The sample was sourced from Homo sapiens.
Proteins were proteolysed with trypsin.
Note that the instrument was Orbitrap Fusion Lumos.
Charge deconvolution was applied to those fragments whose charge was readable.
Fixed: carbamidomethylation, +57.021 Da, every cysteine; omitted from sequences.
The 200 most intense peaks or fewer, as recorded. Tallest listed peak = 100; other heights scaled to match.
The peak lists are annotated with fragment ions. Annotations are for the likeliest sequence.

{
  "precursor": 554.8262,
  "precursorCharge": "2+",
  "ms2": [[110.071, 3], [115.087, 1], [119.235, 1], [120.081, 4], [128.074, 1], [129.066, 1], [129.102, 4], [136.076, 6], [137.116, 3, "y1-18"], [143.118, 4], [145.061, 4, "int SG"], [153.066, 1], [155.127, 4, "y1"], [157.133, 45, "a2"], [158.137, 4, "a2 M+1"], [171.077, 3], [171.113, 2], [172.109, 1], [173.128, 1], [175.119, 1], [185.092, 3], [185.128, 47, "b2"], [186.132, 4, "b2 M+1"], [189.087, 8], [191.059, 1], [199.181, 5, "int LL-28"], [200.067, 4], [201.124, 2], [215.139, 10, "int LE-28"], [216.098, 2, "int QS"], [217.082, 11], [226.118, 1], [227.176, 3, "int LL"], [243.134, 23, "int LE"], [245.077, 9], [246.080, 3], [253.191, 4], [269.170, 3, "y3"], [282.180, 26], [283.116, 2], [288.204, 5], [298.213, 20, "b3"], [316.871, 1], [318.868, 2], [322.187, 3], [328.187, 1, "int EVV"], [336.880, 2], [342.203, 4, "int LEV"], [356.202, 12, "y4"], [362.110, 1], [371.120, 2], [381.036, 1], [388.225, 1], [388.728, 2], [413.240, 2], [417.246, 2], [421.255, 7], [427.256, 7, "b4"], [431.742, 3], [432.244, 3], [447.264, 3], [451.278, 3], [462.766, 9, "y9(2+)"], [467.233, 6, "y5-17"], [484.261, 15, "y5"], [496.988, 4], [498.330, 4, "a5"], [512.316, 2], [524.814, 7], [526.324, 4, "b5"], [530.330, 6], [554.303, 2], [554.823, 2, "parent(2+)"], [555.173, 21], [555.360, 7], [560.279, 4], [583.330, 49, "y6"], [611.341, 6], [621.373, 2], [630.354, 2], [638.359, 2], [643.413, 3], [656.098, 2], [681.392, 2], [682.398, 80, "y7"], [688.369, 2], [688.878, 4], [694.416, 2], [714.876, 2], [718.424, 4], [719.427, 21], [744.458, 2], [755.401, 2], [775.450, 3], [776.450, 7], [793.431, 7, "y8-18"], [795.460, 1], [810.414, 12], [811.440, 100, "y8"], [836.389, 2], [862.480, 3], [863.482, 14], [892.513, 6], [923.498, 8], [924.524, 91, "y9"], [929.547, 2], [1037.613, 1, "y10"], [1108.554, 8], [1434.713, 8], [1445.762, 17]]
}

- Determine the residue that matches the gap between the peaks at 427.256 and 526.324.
  Taking the difference yields 99.068, in agreement with valine (V), residue mass 99.068.

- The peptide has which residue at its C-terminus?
  Lysine, symbol K.

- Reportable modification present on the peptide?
  Yes; a heavy SILAC label on K11.

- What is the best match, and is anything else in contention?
  - ALLEVVQSGGK(+8) [high, 99%]

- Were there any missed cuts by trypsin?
  None.

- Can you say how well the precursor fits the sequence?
  Error -0.1 ppm vs. calculated m/z 554.8262.